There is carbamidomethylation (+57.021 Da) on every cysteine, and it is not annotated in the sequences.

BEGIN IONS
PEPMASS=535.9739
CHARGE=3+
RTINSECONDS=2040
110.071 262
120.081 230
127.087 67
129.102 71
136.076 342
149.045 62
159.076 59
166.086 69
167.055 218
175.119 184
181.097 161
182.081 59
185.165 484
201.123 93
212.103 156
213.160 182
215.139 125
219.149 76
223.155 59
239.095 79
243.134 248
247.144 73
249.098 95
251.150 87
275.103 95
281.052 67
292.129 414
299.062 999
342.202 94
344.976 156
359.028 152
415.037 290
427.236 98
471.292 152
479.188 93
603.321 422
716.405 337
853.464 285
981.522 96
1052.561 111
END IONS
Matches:
#1 LVLEVAQHLGGNTVR 99%
Modified residues: none
Molecular formula: C70H120N22O21
Theoretical neutral mass: 1604.8998 Da
Error: +0.0 ppm
Intensity explained: 35%
Cleavages seen: 7 of 14
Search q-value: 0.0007
From protein: ATP synthase subunit beta (O3P69_012877, A0AAW0TSC4)
Position in protein: 513-527
Precursor neutral mass: 1604.900 Da
Matched peaks:
m/z 110.071: immonium H
m/z 175.119: y1
m/z 185.165: a2
m/z 213.160: b2
m/z 342.202: int. VLE
m/z 427.236: y8^2
m/z 603.321: y6
m/z 716.405: y7
m/z 853.464: y8
m/z 981.522: y9
m/z 1052.561: y10

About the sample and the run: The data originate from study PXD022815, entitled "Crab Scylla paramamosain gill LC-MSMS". Sample organism: Scylla paramamosain. enzyme=trypsin. Instrument used: Orbitrap Fusion Lumos. Fragmentation used: HCD.